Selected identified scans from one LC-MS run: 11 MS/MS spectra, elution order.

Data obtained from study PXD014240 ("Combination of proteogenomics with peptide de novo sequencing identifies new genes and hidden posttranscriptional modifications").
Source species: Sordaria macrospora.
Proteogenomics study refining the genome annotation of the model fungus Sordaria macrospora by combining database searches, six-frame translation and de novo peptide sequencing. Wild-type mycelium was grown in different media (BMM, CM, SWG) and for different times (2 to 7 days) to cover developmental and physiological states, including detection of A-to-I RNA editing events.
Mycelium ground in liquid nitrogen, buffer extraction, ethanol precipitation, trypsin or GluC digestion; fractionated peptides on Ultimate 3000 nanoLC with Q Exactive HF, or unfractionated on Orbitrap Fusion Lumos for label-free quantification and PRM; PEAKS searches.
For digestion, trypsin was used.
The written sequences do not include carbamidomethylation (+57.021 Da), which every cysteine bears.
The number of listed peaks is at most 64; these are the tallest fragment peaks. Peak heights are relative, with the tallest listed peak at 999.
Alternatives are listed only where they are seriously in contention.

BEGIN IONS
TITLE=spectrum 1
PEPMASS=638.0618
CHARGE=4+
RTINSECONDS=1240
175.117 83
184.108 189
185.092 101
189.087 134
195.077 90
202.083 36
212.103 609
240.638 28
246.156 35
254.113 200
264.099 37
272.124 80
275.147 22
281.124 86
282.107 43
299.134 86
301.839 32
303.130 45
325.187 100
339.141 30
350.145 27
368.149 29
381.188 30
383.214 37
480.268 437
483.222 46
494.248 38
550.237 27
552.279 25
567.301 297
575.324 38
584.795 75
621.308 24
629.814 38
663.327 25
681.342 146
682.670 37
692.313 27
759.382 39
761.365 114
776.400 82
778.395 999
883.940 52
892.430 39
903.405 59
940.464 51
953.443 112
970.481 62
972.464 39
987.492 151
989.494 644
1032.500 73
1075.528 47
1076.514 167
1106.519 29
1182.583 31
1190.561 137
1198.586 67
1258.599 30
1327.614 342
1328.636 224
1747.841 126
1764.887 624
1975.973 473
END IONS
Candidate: TSNPSSPNPNLIHNSPNPNSPHAR (confidence 99%)
PTMs: none; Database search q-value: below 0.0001; Source protein: Uncharacterized protein (SMACR_04152, A0A8S8ZQK9); Location: 543-566; Order taken from the database: T1-S2, P7-N8, P9-I12
Ion assignments: 175.117 y1 +R, 246.156 y2 +A, 383.214 y3 +H, 480.268 y4 +P, 240.638 y4(2+), 567.301 y5 +S, 681.342 y6 +N, 778.395 y7 +P, 892.430 y8 +N, 989.494 y9 +P, 1076.514 y10 +S, 1190.561 y11 +N, 1327.614 y12 +H, 1764.887 y16, 1975.973 y18 +PN, 1075.528 y20(2+) +SS, 189.087 b2 +TS, 303.130 b3 +N, 275.147 y5-H2O(2+), 663.327 y6-H2O, 761.365 y7-NH3, 381.188 y7-NH3(2+), 972.464 y9-NH3, 1747.841 y16-NH3, 184.108 int(NP-CO), 185.092 int(PS), 202.083 int(SN), 212.103 int(NP), 254.113 int(PSS-H2O), 272.124 int(PSS), 281.124 int(SNP-H2O), 299.134 int(SNP), 325.187 int(PNL), 339.141 int(HNS), 483.222 int(PSSPN)

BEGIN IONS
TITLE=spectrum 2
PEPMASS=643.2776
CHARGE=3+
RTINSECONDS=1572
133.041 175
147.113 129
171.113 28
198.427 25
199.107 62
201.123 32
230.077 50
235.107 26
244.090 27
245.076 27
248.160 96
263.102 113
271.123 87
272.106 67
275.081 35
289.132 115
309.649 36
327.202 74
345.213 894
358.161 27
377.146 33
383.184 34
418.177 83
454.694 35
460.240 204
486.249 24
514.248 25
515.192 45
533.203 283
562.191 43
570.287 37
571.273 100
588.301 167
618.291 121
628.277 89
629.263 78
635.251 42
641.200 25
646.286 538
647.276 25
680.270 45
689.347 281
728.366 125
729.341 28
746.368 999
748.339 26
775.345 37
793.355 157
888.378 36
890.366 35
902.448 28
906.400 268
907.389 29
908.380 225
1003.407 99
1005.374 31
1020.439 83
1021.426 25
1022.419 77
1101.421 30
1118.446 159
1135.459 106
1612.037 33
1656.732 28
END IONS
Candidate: CKEDIFDNCGTQDPTK (confidence 99%)
PTMs: only the fixed ones; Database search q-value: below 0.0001; Source protein: DUF7707 domain-containing protein (SMACR_04937, A0A8S8ZJC3); Location: 115-130; Order taken from the database: C1-K2
Ion assignments: 147.113 y1 +K, 248.160 y2 +T, 345.213 y3 +P, 460.240 y4 +D, 588.301 y5 +Q, 689.347 y6 +T, 746.368 y7 +G, 906.400 y8 +C, 1020.439 y9 +N, 1135.459 y10 +D, 289.132 b2 +CK, 418.177 b3 +E, 533.203 b4 +D, 646.286 b5 +I, 793.355 b6 +F, 908.380 b7 +D, 454.694 b7(2+), 1022.419 b8 +N, 327.202 y3-H2O, 570.287 y5-H2O, 571.273 y5-NH3, 729.341 y7-NH3, 888.378 y8-H2O, 1003.407 y9-NH3, 1118.446 y10-NH3, 271.123 b2-H2O, 272.106 b2-NH3, 515.192 b4-H2O, 628.277 b5-H2O, 629.263 b5-NH3, 775.345 b6-H2O, 890.366 b7-H2O, 133.041 a1, 618.291 a5, 171.113 int(PT-CO), 199.107 int(PT), 230.077 int(DN), 235.107 int(FD-CO), 245.076 int(ED), 263.102 int(FD), 275.081 int(NC), 358.161 int(EDI), 377.146 int(FDN)

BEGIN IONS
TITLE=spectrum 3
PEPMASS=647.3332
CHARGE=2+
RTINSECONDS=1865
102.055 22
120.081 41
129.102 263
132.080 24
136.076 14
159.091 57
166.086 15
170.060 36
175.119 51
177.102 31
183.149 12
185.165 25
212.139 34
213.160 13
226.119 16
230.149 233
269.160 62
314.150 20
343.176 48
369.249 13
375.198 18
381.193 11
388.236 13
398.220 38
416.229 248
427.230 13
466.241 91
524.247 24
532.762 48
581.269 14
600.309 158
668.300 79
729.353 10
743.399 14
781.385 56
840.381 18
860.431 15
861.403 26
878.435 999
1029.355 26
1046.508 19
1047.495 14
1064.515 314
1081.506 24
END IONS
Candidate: TKWPLSDYQR (confidence 99%)
PTMs: none; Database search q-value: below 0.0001; Source protein: Acetolactate synthase (SMACR_01814, A0A8S9A3I5); Location: 456-465; Order taken from the database: T1-K2, Y8-Q9
Ion assignments: 175.119 y1 +R, 466.241 y3 +YQ, 581.269 y4 +D, 668.300 y5 +S, 781.385 y6 +L, 878.435 y7 +P, 1064.515 y8 +W, 532.762 y8(2+), 230.149 b2 +TK, 416.229 b3 +W, 860.431 y7-H2O, 861.403 y7-NH3, 1046.508 y8-H2O, 1047.495 y8-NH3, 524.247 y8-NH3(2+), 212.139 b2-H2O, 398.220 b3-H2O, 388.236 a3, 136.076 imm. Y, 159.091 imm. W

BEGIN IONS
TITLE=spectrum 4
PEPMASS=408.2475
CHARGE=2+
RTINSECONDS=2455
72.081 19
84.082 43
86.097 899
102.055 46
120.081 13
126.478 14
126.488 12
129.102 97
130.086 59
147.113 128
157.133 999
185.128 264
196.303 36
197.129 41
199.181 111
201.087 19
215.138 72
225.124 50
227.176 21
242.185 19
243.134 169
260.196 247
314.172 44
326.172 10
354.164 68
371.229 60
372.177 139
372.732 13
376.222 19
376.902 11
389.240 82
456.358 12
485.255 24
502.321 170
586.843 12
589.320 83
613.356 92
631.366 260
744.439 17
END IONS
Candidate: ALELELK (confidence 99%)
PTMs: none; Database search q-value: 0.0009; Source protein: TATA element modulatory factor 1 TATA binding domain-containing protein (SMACR_00482, A0A8S9A1P1); Location: 461-467; Order taken from the database: none
Ion assignments: 147.113 y1 +K, 260.196 y2 +L, 389.240 y3 +E, 502.321 y4 +L, 631.366 y5 +E, 372.732 y6(2+) +L, 185.128 b2 +AL, 314.172 b3 +E, 129.102 y1-H2O, 130.086 y1-NH3, 242.185 y2-H2O, 371.229 y3-H2O, 613.356 y5-H2O, 157.133 a2, 215.138 int(LE-CO), 225.124 int(LE-H2O), 243.134 int(LE), 354.164 int(ELE-H2O), 372.177 int(ELE), 84.082 imm. K-NH3, 86.097 imm. L/I, 102.055 imm. E

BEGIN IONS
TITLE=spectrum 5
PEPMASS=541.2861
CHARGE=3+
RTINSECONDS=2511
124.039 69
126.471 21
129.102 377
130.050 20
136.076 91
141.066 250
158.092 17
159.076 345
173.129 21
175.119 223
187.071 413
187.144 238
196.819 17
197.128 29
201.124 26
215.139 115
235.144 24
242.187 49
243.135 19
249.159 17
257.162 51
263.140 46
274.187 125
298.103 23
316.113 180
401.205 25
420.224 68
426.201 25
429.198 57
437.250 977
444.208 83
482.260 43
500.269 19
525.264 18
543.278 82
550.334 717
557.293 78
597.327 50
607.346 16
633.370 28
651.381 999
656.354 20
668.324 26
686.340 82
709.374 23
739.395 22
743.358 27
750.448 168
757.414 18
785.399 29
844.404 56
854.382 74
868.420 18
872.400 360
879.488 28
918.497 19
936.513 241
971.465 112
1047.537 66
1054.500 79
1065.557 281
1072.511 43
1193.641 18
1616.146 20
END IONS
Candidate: GEELKEGEVTIYVR (confidence 99%)
PTMs: none; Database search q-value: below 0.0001; Source protein: L-arabinitol 4-dehydrogenase (SMACR_01326, A0A8S8ZWD2); Location: 35-48; Order taken from the database: G1-E2
Ion assignments: 175.119 y1 +R, 274.187 y2 +V, 437.250 y3 +Y, 550.334 y4 +I, 651.381 y5 +T, 750.448 y6 +V, 879.488 y7 +E, 936.513 y8 +G, 1065.557 y9 +E, 1193.641 y10 +K, 597.327 y10(2+), 187.071 b2 +GE, 316.113 b3 +E, 429.198 b4 +L, 557.293 b5 +K, 686.340 b6 +E, 743.358 b7 +G, 872.400 b8 +E, 971.465 b9 +V, 1072.511 b10 +T, 158.092 y1-NH3, 257.162 y2-NH3, 420.224 y3-NH3, 633.370 y5-H2O, 918.497 y8-H2O, 1047.537 y9-H2O, 298.103 b3-H2O, 668.324 b6-H2O, 854.382 b8-H2O, 1054.500 b10-H2O, 159.076 a2, 401.205 a4, 844.404 a8, 173.129 int(VT-CO), 187.144 int(TI-CO), 197.128 int(TI-H2O), 201.124 int(VT), 215.139 int(TI), 235.144 int(YV-CO), 242.187 int(LK), 243.135 int(EL), 263.140 int(YV), 444.208 int(KEGE), 500.269 int(EELK), 136.076 imm. Y

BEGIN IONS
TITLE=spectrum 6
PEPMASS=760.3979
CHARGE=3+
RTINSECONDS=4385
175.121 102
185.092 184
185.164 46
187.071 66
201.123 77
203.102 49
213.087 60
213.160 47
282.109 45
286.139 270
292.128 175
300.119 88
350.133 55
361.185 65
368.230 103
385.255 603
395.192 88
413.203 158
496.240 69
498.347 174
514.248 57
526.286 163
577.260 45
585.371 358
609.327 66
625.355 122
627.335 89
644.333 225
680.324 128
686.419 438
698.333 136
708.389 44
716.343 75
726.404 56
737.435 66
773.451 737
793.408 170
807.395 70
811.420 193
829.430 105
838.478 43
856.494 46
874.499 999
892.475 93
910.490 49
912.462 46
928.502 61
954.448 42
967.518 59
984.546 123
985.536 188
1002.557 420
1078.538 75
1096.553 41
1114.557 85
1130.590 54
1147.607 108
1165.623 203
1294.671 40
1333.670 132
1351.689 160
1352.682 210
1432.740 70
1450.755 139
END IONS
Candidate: TTTPDSLIVGEYQTSTSLPIR (confidence 99%)
PTMs: none; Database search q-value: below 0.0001; Source protein: Cytochrome P450 (SMACR_03578, A0A8S9A629); Location: 243-263; Order taken from the database: T3-L7, S17-L18, P19-I20
Ion assignments: 175.121 y1 +R, 385.255 y3 +PI, 585.371 y5 +SL, 686.419 y6 +T, 773.451 y7 +S, 874.499 y8 +T, 1002.557 y9 +Q, 1165.623 y10 +Y, 1294.671 y11 +E, 1351.689 y12 +G, 1450.755 y13 +V, 203.102 b2 +TT, 716.343 b7, 829.430 b8 +I, 928.502 b9 +V, 1114.557 b11 +GE, 368.230 y3-NH3, 856.494 y8-H2O, 984.546 y9-H2O, 1147.607 y10-H2O, 1333.670 y12-H2O, 1432.740 y13-H2O, 185.092 b2-H2O, 286.139 b3-H2O, 698.333 b7-H2O, 811.420 b8-H2O, 910.490 b9-H2O, 967.518 b10-H2O, 1096.553 b11-H2O, 185.164 int(IV-CO), 187.071 int(GE), 201.123 int(SL), 213.087 int(PD), 213.160 int(IV), 282.109 int(PDS-H2O), 292.128 int(YQ), 300.119 int(PDS), 350.133 int(GEY), 413.203 int(PDSL), 526.286 int(PDSLI), 625.355 int(PDSLIV), 1352.682 y12 M+1

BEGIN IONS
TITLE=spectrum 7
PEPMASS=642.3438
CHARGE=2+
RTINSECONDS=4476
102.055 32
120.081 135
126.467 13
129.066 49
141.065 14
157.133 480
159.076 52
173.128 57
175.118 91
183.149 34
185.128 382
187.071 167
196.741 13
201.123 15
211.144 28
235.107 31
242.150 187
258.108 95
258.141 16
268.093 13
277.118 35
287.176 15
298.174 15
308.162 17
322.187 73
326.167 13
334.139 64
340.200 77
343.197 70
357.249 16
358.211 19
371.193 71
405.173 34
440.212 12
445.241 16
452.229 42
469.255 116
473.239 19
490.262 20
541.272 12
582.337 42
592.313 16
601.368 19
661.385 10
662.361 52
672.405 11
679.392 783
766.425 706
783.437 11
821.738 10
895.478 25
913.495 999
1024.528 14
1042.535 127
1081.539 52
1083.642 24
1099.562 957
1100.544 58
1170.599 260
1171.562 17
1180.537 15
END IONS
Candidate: LAGEFSPIFFR (confidence 99%)
PTMs: none; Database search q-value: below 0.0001; Source protein: Endonuclease/exonuclease/phosphatase domain-containing protein (SMACR_02546, A0A8S8ZST3); Location: 93-103; Order taken from the database: none
Ion assignments: 175.118 y1 +R, 322.187 y2 +F, 469.255 y3 +F, 582.337 y4 +I, 679.392 y5 +P, 340.200 y5(2+), 766.425 y6 +S, 913.495 y7 +F, 1042.535 y8 +E, 1099.562 y9 +G, 1170.599 y10 +A, 185.128 b2 +LA, 242.150 b3 +G, 371.193 b4 +E, 452.229 y3-NH3, 662.361 y5-NH3, 895.478 y7-H2O, 1024.528 y8-H2O, 1081.539 y9-H2O, 541.272 y9-H2O(2+), 157.133 a2, 343.197 a4, 129.066 int(AG), 159.076 int(GE-CO), 183.149 int(PI-CO), 187.071 int(GE), 211.144 int(PI), 235.107 int(FS), 258.108 int(AGE), 277.118 int(EF), 298.174 int(SPI), 334.139 int(GEF), 358.211 int(PIF), 445.241 int(FSPI), 102.055 imm. E, 120.081 imm. F

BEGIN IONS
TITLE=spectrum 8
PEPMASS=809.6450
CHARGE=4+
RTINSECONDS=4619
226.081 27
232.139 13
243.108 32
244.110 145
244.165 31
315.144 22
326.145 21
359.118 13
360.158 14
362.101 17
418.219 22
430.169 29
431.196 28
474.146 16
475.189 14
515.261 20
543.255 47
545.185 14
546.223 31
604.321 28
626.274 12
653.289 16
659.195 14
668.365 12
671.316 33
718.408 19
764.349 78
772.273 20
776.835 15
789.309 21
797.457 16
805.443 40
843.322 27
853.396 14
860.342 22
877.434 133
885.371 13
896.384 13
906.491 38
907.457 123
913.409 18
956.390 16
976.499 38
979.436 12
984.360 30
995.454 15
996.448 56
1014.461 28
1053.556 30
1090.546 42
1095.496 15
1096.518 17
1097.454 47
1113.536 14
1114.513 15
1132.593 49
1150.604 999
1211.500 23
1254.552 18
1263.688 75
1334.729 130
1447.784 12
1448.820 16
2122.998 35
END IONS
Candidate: GWADLQNQTVANEDDMIAIPFTSGTTSKPK (confidence 99%)
PTMs: none; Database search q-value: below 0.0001; Source protein: Rhodanese domain-containing protein (SMACR_02292, A0A8S8ZIZ9); Location: 188-217; Order taken from the database: G1-W2, N7-Q8, A11-I17, G24-K28, P29-K30
Ion assignments: 244.165 y2 +PK, 718.408 y7, 805.443 y8 +S, 906.491 y9 +T, 1053.556 y10 +F, 1150.604 y11 +P, 1263.688 y12 +I, 1334.729 y13 +A, 2122.998 y20, 244.110 b2 +GW, 315.144 b3 +A, 430.169 b4 +D, 543.255 b5 +L, 671.316 b6 +Q, 913.409 b8 +NQ, 1014.461 b9 +T, 1113.536 b10 +V, 1132.593 y11-H2O, 896.384 b8-NH3, 996.448 b9-H2O, 1096.518 b10-NH3, 515.261 a5, 243.108 int(QN), 360.158 int(DMI), 362.101 int(DDM), 431.196 int(DMIA), 474.146 int(NEDD)
Further peaks fit a co-eluting peptide: DQDPHDEFINQNVLCSVWGR (3+, m/z 810.37): 232.139 y2, 359.118 b3, 418.219 y3, 604.321 y5, 764.349 y6, 877.434 y7, 976.499 y8, 1090.546 y9, 1097.454 b9, 1211.500 b10

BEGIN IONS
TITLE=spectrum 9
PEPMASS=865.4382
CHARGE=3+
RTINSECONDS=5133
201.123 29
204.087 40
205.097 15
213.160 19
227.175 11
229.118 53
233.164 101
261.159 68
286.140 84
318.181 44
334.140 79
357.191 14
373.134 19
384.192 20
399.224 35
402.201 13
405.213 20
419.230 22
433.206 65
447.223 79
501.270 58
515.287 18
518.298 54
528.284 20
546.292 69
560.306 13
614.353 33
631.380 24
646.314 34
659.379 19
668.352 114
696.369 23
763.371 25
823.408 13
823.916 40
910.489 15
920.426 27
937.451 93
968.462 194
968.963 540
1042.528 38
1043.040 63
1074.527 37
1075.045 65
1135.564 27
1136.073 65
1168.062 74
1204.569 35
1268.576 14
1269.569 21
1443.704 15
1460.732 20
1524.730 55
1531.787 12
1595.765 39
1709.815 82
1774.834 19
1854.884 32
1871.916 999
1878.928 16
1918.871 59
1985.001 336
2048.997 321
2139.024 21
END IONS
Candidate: LFGEVLPENAPM[+15.9949]FPRPDFFAGAR (confidence 90%)
PTMs: oxidation on M12; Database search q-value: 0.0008; Source protein: Acetoacetyl-CoA synthetase (SMACR_01882, A0A8S8ZT66); Location: 65-87; Order taken from the database: L1-F2, P7-E8, P11-D17, F18-R23
Ion assignments: 668.352 y6, 1524.730 y13, 1595.765 y14 +A, 1709.815 y15 +N, 968.462 y17(2+) +PE, 2048.997 y18 +L, 1074.527 y19(2+) +V, 261.159 b2 +LF, 318.181 b3 +G, 447.223 b4 +E, 546.292 b5 +V, 659.379 b6 +L, 357.191 y4-NH3, 1460.732 y13-CH4SO, 1531.787 y14-CH4SO, 1871.916 y17-CH4SO, 1918.871 y17-NH3, 1985.001 y18-CH4SO, 528.284 b5-H2O, 1443.704 b13-H2O, 233.164 a2, 419.230 a4, 518.298 a5, 631.380 a6, 286.140 int(GEV), 334.140 int(FGE), 399.224 int(GEVL), 433.206 int(FGEV)

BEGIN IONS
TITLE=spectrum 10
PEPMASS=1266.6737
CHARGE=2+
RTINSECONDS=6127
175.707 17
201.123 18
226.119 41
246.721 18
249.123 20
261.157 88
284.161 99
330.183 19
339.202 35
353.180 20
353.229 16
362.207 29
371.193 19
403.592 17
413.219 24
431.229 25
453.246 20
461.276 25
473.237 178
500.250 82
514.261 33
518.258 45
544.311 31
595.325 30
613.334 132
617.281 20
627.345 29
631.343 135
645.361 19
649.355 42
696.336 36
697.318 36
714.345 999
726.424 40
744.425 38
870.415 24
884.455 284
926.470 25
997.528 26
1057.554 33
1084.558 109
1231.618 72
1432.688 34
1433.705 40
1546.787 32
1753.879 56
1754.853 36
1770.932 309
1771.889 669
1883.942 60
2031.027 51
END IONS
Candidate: LSTVTFLPQLNSFSIGLPGSPDNK (confidence 99%)
PTMs: none; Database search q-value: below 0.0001; Source protein: asparagine synthase (glutamine-hydrolyzing) (SMACR_05583, A0A8S8ZE15); Location: 289-312; Order taken from the database: L1-S2, T3-T5, P8-L10, N11-S12, G16-L17, G19-S20, P21-D22, N23-K24
Ion assignments: 261.157 y2 +NK, 473.237 y4 +PD, 617.281 y6 +GS, 714.345 y7 +P, 884.455 y9 +GL, 997.528 y10 +I, 1084.558 y11 +S, 1231.618 y12 +F, 1432.688 y14 +NS, 1770.932 y17 +PQL, 2031.027 y19 +FL, 201.123 b2 +LS, 649.355 b6, 696.336 y7-H2O, 697.318 y7-NH3, 1753.879 y17-NH3, 1057.554 y20-H2O(2+), 284.161 b3-H2O, 631.343 b6-H2O, 744.425 b7-H2O, 226.119 int(PQ), 249.123 int(TF), 339.202 int(LPQ), 362.207 int(TFL), 453.246 int(PQLN), 461.276 int(VTFL)

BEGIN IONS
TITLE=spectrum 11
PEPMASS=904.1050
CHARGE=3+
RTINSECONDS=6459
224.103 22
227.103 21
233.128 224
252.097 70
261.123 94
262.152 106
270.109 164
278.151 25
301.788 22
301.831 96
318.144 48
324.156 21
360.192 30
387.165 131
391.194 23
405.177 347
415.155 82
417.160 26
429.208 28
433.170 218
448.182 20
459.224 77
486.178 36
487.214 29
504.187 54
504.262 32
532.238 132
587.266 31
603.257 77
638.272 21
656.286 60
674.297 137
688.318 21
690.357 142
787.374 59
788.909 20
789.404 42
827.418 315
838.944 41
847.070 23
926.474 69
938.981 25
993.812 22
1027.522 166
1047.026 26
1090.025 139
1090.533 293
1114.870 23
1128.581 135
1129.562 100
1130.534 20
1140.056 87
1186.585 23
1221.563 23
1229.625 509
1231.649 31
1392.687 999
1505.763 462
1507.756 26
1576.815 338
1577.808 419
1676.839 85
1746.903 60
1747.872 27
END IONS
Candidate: DGPYVSSEEAVAIYTTTVHWLESR (confidence 99%)
PTMs: none; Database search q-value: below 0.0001; Source protein: MPN domain-containing protein (SMACR_02111, A0A8S8ZKF6); Location: 835-858; Order taken from the database: D1-P3, S6-E9, A10-V11, W20-L21, S23-R24
Ion assignments: 262.152 y2 +SR, 391.194 y3 +E, 690.357 y5 +WL, 827.418 y6 +H, 926.474 y7 +V, 1027.522 y8 +T, 1128.581 y9 +T, 1229.625 y10 +T, 1392.687 y11 +Y, 1505.763 y12 +I, 1576.815 y13 +A, 788.909 y13(2+), 1746.903 y15 +AV, 1090.025 y19(2+), 270.109 b3 +DGP, 433.170 b4 +Y, 532.238 b5 +V, 252.097 b3-H2O, 415.155 b4-H2O, 405.177 a4, 233.128 int(PY-CO), 261.123 int(PY), 318.144 int(GPY), 360.192 int(PYV), 417.160 int(SEEA), 1090.533 y19(2+) M+1, 1577.808 y13 M+1